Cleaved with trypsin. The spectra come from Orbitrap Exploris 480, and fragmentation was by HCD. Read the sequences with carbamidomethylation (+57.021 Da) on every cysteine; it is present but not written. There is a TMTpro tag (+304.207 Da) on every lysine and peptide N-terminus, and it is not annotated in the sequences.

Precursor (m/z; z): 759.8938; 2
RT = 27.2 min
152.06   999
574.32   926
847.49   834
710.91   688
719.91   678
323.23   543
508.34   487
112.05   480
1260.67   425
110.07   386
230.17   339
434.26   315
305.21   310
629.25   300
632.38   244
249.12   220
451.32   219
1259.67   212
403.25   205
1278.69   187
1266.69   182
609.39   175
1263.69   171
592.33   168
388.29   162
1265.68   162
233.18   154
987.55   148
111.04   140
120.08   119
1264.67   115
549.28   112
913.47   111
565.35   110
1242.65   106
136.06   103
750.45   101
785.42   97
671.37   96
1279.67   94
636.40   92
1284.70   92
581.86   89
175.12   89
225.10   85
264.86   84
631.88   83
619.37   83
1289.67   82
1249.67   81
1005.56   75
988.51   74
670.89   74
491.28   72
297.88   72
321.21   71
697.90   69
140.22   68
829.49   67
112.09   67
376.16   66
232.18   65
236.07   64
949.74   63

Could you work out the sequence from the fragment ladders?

Neutral precursor mass: 1517.773 Da, from m/z 759.8938 at charge 2+.

In the y series, reading runs from the C-terminus and begins at water plus a proton (19.018):
y1 451.32: +432.30 = K(+304.21)
y2 508.34: +57.02 = G
y3 636.40: +128.06 = Q
y4 750.45: +114.05 = N
y5 847.49: +97.04 = P
How far from the last y ion to MH+? 671.29 = a stretch that the mass alone does not identify

Series: b; read from: N-terminus; start: a proton (1.007):
b1 434.26: +433.25 = E with the terminal +304.21
b2 491.28: +57.02 = G

Between the cleavages of b 491.28 and y 847.49, by the precursor mass: 181.02 = T(+79.97)

The spectrum is assigned to EGT(ph)PNQGK, calculated mass 1517.774 Da.

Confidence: 0.99
Annotation:
305.21: intact tag
434.26: b1
451.32: y1
491.28: b2
508.34: y2
574.32: b3-H3PO4
619.37: y3-NH3
636.40: y3
710.91: p-H3PO4++
750.45: y4
785.42: b5-H3PO4
847.49: y5
913.47: b6-H3PO4
987.55: y7-H3PO4